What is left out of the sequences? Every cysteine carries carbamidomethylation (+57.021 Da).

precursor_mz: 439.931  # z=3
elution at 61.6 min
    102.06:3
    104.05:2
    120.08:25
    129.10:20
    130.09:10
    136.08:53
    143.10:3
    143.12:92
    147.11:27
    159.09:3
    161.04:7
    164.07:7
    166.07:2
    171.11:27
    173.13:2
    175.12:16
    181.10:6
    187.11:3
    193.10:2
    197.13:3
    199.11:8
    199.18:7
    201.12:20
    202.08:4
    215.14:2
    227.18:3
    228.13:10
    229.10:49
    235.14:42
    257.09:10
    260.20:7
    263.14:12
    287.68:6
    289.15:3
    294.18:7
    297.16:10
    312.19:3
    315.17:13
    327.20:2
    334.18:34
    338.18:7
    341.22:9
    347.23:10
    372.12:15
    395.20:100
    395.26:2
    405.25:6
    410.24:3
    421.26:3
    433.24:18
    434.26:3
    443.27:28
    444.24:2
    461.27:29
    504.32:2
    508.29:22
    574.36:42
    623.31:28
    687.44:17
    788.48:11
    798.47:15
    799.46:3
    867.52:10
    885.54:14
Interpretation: GLYVPTIINSIK (99%)
Mods: none | Elemental formula: C62H104N14O17 | Theoretical neutral mass: 1316.7704 Da | Cleavages seen: 10 of 11 | Protein match: Uncharacterized protein (PSYICH_LOCUS4384, A0A9P0CR35) | Taxon: Psylliodes chrysocephalus | Observed mass: 1316.771 Da
Fragment annotation:
    102.06:3 [?]
    104.05:2 [?]
    120.08:25 [?]
    129.10:20 [y1-H2O]
    130.09:10 [y1-NH3]
    136.08:53 [immonium Y]
    143.10:3 [?]
    143.12:92 [a2]
    147.11:27 [y1]
    159.09:3 [?]
    161.04:7 [?]
    164.07:7 [?]
    166.07:2 [?]
    171.11:27 [b2]
    173.13:2 [internal SI-CO]
    175.12:16 [?]
    181.10:6 [internal PT-H2O]
    187.11:3 [?]
    193.10:2 [?]
    197.13:3 [internal VP]
    199.11:8 [internal PT]
    199.18:7 [internal II-CO]
    201.12:20 [internal SI]
    202.08:4 [internal NS]
    215.14:2 [internal TI]
    227.18:3 [internal II]
    228.13:10 [internal IN]
    229.10:49 [?]
    235.14:42 [internal YV-CO]
    257.09:10 [?]
    260.20:7 [y2]
    263.14:12 [internal YV]
    287.68:6 [y5^2+]
    289.15:3 [?]
    294.18:7 [internal PTI-H2O]
    297.16:10 [internal INS-H2O]
    312.19:3 [internal PTI]
    315.17:13 [internal INS]
    327.20:2 [?]
    334.18:34 [b3]
    338.18:7 [?]
    341.22:9 [internal IIN]
    347.23:10 [y3]
    372.12:15 [?]
    395.20:100 [?]
    395.26:2 [?]
    405.25:6 [a4]
    410.24:3 [?]
    421.26:3 [?]
    433.24:18 [b4]
    434.26:3 [precursor-NH3^3+]
    443.27:28 [y8^2+]
    444.24:2 [y4-NH3]
    461.27:29 [y4]
    504.32:2 [?]
    508.29:22 [?]
    574.36:42 [y5]
    623.31:28 [?]
    687.44:17 [y6]
    788.48:11 [y7]
    798.47:15 [?]
    799.46:3 [?]
    867.52:10 [y8-H2O]
    885.54:14 [y8]

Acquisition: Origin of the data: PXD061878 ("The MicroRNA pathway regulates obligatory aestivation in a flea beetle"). This one is from Psylliodes chrysocephalus. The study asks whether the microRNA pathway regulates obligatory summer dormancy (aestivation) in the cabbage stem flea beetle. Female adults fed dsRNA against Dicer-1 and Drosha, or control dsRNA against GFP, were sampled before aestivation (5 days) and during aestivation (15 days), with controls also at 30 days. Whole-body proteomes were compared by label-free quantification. Sample details: material: whole body, adult females (pool of 4). Protease used: trypsin. Instrument and fragmentation method: Q Exactive, HCD.